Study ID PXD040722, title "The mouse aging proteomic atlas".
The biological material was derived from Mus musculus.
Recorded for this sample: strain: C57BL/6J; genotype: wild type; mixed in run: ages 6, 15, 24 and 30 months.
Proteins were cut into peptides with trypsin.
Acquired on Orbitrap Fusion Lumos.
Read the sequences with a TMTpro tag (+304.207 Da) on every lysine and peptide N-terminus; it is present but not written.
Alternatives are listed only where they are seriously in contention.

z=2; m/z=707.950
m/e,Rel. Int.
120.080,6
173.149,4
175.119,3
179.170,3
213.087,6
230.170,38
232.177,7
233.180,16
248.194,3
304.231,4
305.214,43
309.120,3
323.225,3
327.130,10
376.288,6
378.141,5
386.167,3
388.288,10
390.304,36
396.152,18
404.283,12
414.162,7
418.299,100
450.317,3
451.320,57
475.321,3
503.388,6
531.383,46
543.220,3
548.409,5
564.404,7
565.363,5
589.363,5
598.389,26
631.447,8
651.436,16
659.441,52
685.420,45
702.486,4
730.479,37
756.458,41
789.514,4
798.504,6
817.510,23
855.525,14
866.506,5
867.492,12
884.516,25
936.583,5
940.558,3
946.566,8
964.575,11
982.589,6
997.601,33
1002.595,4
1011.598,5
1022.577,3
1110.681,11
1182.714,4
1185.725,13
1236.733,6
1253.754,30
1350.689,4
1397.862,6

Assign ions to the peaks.
451.320 y1, 598.389 y2, 685.420 y3, 756.458 y4, 884.516 y5, 997.601 y6, 418.299 b1, 531.383 b2, 659.441 b3, 730.479 b4, 817.510 b5, 964.575 b6, 866.506 y5-18, 867.492 y5-17, 946.566 b6-18, 390.304 a1, 503.388 a2, 631.447 a3, 702.486 a4, 789.514 a5, 936.583 a6, 120.080 immonium F, 305.214 intact tag

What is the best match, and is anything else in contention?
LLQASFK 0.99

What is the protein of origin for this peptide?
Microtubule-associated protein RP/EB family member 2 (Mapre2, Q8R001), residues 119 to 125; the same sequence is also encoded elsewhere (other genes: 1).

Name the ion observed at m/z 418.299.
The signal at m/z 418.299 is annotated b1: the first residue (L), charge 1+.

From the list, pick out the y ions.
y1, y2, y3, y4, y5 and y6.

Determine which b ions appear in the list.
b1, b2, b3, b4, b5 and b6.